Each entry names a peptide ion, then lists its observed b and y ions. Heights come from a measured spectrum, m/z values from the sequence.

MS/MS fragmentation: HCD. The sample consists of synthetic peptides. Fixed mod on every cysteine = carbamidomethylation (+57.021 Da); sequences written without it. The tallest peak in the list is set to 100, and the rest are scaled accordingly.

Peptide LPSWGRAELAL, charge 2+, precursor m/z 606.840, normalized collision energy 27
132.102, 15 = y1 | 203.139, 19 = y2 | 211.144, 14 = b2 | 298.176, 6 = b3 | 316.223, 3 = y3 | 449.233, 19 = b8++ |
484.255, 3 = b4 | 501.772, 2 = y9++ | 505.775, 10 = b9++ | 541.277, 41 = b5 | 541.293, 41 = b10++ | 550.298, 100 = y10++ |
729.425, 16 = y7 | 897.458, 11 = b8 | 915.505, 12 = y8 | 1002.537, 44 = y9 | 1010.542, 14 = b9 | 1081.579, 14 = b10 |
1099.589, 15 = y10

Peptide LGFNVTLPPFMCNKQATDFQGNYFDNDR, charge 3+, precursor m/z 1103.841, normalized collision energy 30
171.113, 3 = b2 | 175.119, 26 = y1 | 290.146, 2 = y2 | 318.181, 4 = b3 | 404.189, 31 = y3 | 432.224, 14 = b4 |
531.293, 11 = b5 | 632.340, 8 = b6 | 666.284, 8 = y5 | 745.424, 7 = b7 | 829.348, 6 = y6 | 943.390, 4 = y7 |
1000.412, 15 = y8 | 1046.943, 3 = y17++ | 1112.463, 3 = y18++ | 1128.470, 6 = y9 | 1185.997, 3 = y19++ | 1234.523, 11 = y20++ |
1275.539, 41 = y10 | 1283.050, 100 = y21++ | 1339.592, 4 = y22++ | 1390.116, 3 = y23++ | 1390.566, 9 = y11 | 1491.614, 8 = y12 |
1562.651, 10 = y13 | 1690.709, 5 = y14 | 1818.804, 2 = y15 | 1932.847, 2 = y16

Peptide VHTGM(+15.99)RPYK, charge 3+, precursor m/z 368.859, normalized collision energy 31
147.113, 26 = y1 | 237.135, 100 = b2 | 310.176, 7 = y2 | 338.182, 4 = b3 | 384.197, 16 = y6++ | 398.200, 34 = b7++ |
434.721, 16 = y7++ | 503.250, 4 = y8++ | 563.330, 5 = y4 | 710.365, 4 = y5 | 767.387, 9 = y6 | 868.435, 7 = y7

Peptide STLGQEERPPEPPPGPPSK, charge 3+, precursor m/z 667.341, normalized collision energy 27
147.113, 2 = y1 | 189.087, 20 = b2 | 302.171, 3 = b3 | 340.192, 2 = y7++ | 359.193, 4 = b4 | 388.719, 21 = y8++ |
428.250, 3 = y4 | 451.222, 2 = b8++ | 453.240, 4 = y9++ | 487.251, 2 = b5 | 548.275, 2 = b10++ | 550.293, 7 = y11++ |
582.325, 6 = y6 | 612.796, 3 = b11++ | 628.343, 7 = y12++ | 679.377, 7 = y7 | 692.865, 21 = y13++ | 757.386, 42 = y14++ |
776.430, 20 = y8 | 821.415, 22 = y15++ | 849.926, 100 = y16++ | 901.437, 4 = b8 | 905.473, 5 = y9 | 906.468, 36 = y17++ |
1099.578, 5 = y11 | 1224.585, 3 = b11